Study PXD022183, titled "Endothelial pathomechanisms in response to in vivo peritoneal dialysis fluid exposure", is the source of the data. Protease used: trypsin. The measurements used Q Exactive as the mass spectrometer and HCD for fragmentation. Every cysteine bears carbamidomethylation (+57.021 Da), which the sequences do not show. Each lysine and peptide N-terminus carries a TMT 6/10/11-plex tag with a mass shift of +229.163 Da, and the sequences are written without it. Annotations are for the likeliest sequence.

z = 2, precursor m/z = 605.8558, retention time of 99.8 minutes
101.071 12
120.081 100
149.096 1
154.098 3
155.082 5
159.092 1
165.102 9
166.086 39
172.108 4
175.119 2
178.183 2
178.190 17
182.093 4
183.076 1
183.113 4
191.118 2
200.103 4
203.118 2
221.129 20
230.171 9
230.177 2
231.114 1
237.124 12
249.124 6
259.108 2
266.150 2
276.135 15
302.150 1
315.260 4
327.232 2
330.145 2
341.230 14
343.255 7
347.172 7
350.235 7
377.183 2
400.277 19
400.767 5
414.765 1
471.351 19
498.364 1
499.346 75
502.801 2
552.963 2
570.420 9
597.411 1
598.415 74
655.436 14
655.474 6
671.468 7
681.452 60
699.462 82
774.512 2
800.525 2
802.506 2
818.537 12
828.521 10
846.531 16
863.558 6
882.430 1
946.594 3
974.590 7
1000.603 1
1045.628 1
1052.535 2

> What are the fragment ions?
y1 +F at 166.086; y2 +A at 237.124; b1 +L at 343.255; b2 +G at 400.277; b3 +V at 499.346; b4 +V at 598.415; b5 +T at 699.462; b6 +F at 846.531; b7 +Q at 974.590; b8 +A at 1045.628; y3-H2O at 347.172; b5-H2O at 681.452; b6-H2O at 828.521; a1 at 315.260; a3 at 471.351; a4 at 570.420; a5 at 671.468; a6 at 818.537; a7 at 946.594; int(QA-CO) at 172.108; int(QA) at 200.103; int(TF-CO) at 221.129; int(TF-H2O) at 231.114; int(TF) at 249.124; int(FQ) at 276.135; int(TFQ) at 377.183; imm. Q at 101.071; imm. F at 120.081; whole tag at 230.171

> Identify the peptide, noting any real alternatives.
LGVVTFQAF
Match probability: 99%
Other candidates: none

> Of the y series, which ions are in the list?
y1 and y2.

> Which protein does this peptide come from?
Alpha-actinin-1 (ACTN1, P12814), residues 804 to 812.

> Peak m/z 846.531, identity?
The ion at m/z 846.531 is b6, corresponding to the first 6 residues (LGVVTF), charge 1+.

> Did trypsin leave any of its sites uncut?
Missed sites: 0.